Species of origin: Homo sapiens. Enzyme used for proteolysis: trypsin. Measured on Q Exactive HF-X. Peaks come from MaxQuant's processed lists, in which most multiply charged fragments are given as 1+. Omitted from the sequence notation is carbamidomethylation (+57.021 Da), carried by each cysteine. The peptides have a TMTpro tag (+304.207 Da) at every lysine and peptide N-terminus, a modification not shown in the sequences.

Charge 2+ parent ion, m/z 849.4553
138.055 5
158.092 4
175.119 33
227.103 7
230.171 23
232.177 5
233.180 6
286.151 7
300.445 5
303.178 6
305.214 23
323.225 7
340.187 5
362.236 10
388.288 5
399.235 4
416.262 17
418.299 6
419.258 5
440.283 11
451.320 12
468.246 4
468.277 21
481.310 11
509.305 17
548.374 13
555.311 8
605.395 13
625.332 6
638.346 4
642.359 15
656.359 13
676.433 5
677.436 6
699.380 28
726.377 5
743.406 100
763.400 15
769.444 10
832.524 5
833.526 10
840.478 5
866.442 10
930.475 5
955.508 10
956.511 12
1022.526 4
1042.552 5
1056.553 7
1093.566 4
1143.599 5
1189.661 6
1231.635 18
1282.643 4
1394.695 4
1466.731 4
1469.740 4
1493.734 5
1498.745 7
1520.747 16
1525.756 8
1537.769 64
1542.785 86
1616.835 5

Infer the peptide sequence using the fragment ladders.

The precursor is at m/z 849.4553, its charge is 2+, and its neutral mass is 1696.896 Da.

y series, C-terminal end first, starting from the mass of water plus a proton (19.018):
y1 175.119: +156.101 = R
y2 303.178: +128.059 = Q
y3 416.262: +113.084 = L/I
y5 642.359: +226.097 = a gap consistent with E + P
y6 743.406: +101.047 = T
y? 1042.552: +299.146 = a gap consistent with L/I + W
y? 1143.599: +101.047 = T
Between the last y ion and the whole peptide (MH+): 554.30 = a gap consistent with S + Y, after taking off the terminal +304.21

b-ion series, N-terminus onward, starting at 1.007 (a proton):
b1 468.277: +467.270 = Y with the terminal +304.21
b2 555.311: +87.034 = S
b3 656.359: +101.048 = T
b4 769.444: +113.085 = L/I
b5 840.478: +71.034 = A
b6 955.508: +115.030 = D
b7 1056.553: +101.045 = T
b9 1282.643: +226.090 = a gap consistent with E + P
Last b -> MH+ - H2O (whole peptide): 397.25 = an unread stretch

Together the steps give YSTLADT[226.090]LQR, with each open stretch written as its mass. L stands for leucine or isoleucine, which have the same mass.

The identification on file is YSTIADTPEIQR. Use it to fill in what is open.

Gap 226.090 -> PE (226.095)
Total: 1696.896 Da calculated, 1696.896 Da from the precursor.

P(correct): 99%
Assigned peaks:
- y1, 175.12
- y2, 303.18
- y3, 416.26
- y5, 642.36
- y6, 743.41
- y9, 1042.55
- y10, 1143.60
- b1, 468.28
- b2, 555.31
- b3, 656.36
- b4, 769.44
- b5, 840.48
- b6, 955.51
- b7, 1056.55
- b9, 1282.64
- y1-NH3, 158.09
- y2-NH3, 286.15
- y3-NH3, 399.24
- y5-NH3, 625.33
- y6-NH3, 726.38
- b3-H2O, 638.35
- a1, 440.28
- int. PEI, 340.19
- int. PEIQ, 468.25
- cleaved tag, 305.21
- b6 isotope, 956.51